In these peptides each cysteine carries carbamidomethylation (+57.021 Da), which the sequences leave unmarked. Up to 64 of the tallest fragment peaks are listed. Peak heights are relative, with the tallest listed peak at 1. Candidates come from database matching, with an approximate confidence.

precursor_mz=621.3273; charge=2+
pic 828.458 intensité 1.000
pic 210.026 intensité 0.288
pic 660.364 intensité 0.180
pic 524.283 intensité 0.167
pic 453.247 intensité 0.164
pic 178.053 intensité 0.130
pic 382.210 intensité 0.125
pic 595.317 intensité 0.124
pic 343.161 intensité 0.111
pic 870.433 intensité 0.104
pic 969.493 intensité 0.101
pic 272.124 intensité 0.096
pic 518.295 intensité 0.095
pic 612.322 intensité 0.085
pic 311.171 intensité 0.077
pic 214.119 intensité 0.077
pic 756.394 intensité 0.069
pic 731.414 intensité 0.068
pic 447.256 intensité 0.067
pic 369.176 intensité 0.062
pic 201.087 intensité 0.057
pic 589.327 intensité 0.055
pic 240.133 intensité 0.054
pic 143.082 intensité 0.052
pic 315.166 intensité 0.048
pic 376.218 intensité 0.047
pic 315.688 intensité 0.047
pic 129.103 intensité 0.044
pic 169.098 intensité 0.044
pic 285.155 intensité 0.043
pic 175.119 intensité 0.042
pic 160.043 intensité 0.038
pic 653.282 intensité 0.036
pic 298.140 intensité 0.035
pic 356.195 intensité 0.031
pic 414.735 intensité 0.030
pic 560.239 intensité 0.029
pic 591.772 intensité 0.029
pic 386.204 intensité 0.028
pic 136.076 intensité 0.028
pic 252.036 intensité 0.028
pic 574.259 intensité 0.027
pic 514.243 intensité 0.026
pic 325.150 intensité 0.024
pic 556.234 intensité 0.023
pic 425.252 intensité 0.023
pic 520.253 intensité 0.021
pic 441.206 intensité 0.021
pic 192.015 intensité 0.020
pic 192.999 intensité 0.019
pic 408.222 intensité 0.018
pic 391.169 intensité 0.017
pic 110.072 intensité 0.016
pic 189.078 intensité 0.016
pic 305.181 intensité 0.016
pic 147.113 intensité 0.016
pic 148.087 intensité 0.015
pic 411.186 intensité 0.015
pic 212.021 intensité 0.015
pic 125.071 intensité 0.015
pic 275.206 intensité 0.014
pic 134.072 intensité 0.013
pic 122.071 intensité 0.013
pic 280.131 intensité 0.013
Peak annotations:
147.11 → y1
305.18 → y3
376.22 → y4
447.26 → y5
518.30 → y6
589.33 → y7
660.36 → y8
731.41 → y9
828.46 → y10
414.74 → y10++
143.08 → b2
214.12 → b3
343.16 → b4
129.10 → y1-H2O
125.07 → b2-H2O
325.15 → b4-H2O
315.17 → a4
612.32 → prec-H2O++
169.10 → internal AP
201.09 → internal AE
240.13 → internal APA
272.12 → internal AAE
280.13 → internal EAP-H2O
285.16 → internal AAAA
298.14 → internal EAP
311.17 → internal APAA
369.18 → internal AEAP
382.21 → internal PAAAA
453.25 → internal PAAAAA
Peptide call: AAAEAPAAAAAAASK, 0.99
PTMs: none
Chemical formula: C52H88N16O19
Precursor mass error: -0.9 ppm
Bond coverage: 12 of 14
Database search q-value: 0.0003
Protein's organism: Chlamydomonas reinhardtii
Order not shown by the fragments: A13-S14

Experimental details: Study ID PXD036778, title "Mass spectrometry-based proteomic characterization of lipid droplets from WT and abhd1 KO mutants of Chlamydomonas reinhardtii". Origin (species): Chlamydomonas reinhardtii. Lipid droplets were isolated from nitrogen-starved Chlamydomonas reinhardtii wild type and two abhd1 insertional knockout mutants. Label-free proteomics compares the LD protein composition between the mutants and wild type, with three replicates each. Experimental condition: material: isolated lipid droplets; treatment: nitrogen starvation; genotype: abhd1-1 knockout. Proteins were subjected to digestion with trypsin. Which instrument? Q Exactive HF.